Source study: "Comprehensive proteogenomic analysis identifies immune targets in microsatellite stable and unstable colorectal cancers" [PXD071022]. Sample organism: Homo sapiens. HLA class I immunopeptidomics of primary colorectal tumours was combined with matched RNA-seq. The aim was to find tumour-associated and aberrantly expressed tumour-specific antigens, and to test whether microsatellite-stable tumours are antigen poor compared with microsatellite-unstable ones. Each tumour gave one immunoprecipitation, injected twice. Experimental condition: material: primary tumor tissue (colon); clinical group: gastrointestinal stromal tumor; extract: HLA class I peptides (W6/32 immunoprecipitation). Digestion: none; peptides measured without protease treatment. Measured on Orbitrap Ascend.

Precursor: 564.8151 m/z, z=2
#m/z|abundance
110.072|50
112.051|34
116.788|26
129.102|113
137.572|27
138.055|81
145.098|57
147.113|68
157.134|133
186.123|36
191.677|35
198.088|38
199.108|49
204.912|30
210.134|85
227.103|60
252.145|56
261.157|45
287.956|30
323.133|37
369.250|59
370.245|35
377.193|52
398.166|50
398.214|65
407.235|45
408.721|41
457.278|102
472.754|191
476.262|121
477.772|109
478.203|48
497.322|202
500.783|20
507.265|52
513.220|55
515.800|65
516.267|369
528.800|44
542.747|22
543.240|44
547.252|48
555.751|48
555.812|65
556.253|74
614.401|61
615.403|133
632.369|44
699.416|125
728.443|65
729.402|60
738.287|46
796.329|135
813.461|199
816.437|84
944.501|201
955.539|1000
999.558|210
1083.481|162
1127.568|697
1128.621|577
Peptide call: AIMNGGKPVNK [99%]
Modified residues: none
Elemental formula: C48H85N15O14S
Precursor mass error: +3.1 ppm
Matched intensity: 27%
Backbone bonds with an ion: 6 of 10
Species: Homo sapiens
Neutral mass: 1127.616 Da
Matched peaks: 129.10 = y1-H2O | 147.11 = y1 | 157.13 = a2 | 261.16 = y2 | 407.24 = y8++ | 457.28 = y4 | 472.75 = y9++ | 555.81 = parent-H2O++ | 699.42 = y7 | 813.46 = y8 | 944.50 = y9 | 1128.62 = parent